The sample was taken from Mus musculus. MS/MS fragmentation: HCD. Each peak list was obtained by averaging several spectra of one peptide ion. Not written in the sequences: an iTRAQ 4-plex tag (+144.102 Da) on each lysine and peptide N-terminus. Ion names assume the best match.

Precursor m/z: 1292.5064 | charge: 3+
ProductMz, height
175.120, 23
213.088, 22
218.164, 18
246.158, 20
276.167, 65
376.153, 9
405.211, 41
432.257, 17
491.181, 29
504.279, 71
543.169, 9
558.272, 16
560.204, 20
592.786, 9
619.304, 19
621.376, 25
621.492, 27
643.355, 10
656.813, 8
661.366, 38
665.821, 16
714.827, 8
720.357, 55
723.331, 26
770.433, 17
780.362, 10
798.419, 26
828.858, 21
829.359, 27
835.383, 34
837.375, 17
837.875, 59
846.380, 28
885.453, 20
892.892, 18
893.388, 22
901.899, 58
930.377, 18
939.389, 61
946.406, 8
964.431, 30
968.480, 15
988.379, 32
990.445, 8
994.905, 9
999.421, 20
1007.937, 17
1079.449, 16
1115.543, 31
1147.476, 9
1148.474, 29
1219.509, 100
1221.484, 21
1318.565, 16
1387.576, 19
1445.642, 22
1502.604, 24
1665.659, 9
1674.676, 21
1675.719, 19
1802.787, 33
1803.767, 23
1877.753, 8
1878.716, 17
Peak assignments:
m/z 175.120: y1
m/z 213.088: int. PD
m/z 218.164: a1
m/z 246.158: b1
m/z 276.167: y2
m/z 376.153: int. PDY
m/z 405.211: y3
m/z 432.257: b3
m/z 491.181: int. PDYD
m/z 504.279: y4
m/z 558.272: b9(2+)
m/z 592.786: b10-H2O(2+)
m/z 619.304: y5
m/z 643.355: b5-H2O
m/z 656.813: b11-H2O(2+)
m/z 661.366: b5
m/z 665.821: b11(2+)
m/z 714.827: b12-NH3(2+)
m/z 720.357: y6
m/z 723.331: b12(2+)
m/z 770.433: a6
m/z 780.362: b13(2+)
m/z 798.419: b6
m/z 828.858: b14-H2O(2+)
m/z 829.359: b14-NH3(2+)
m/z 835.383: y7
m/z 837.875: b14(2+)
m/z 885.453: b7
m/z 892.892: b15-H2O(2+)
m/z 893.388: b15-NH3(2+)
m/z 901.899: b15(2+)
m/z 946.406: y8-H2O
m/z 964.431: y8
m/z 968.480: b8-H2O
m/z 988.379: y17-H3PO4(2+)
m/z 999.421: b17-NH3(2+)
m/z 1007.937: b17(2+)
m/z 1079.449: y9
m/z 1115.543: b9
m/z 1148.474: y10-H3PO4
m/z 1219.509: y11-H3PO4
m/z 1221.484: b20-H2O(2+)
m/z 1318.565: y12-H3PO4
m/z 1445.642: b12
m/z 1802.787: b15
m/z 1803.767: b15 isotope
m/z 1878.716: y16-H3PO4
Putative IDs:
  TVSTQHSTESQDNDQPDYDS[Phospho]VAS[Phospho]DEDTDVETR [probable, 85%]
  TVSTQHSTESQDNDQPDY[Phospho]DSVAS[Phospho]DEDTDVETR [unlikely, 10%]
The doubt is over which residue is modified.
PTMs: phosphorylation on S20 and phosphorylation on S23 | Chemical formula: C145[13C]3H229N42[15N]O75P2 | Calculated mass: 3874.4973 Da | Explained intensity: 79% | Source protein: ARF GTPase-activating protein GIT2 (Git2, Q9JLQ2) | Position in protein: 374-405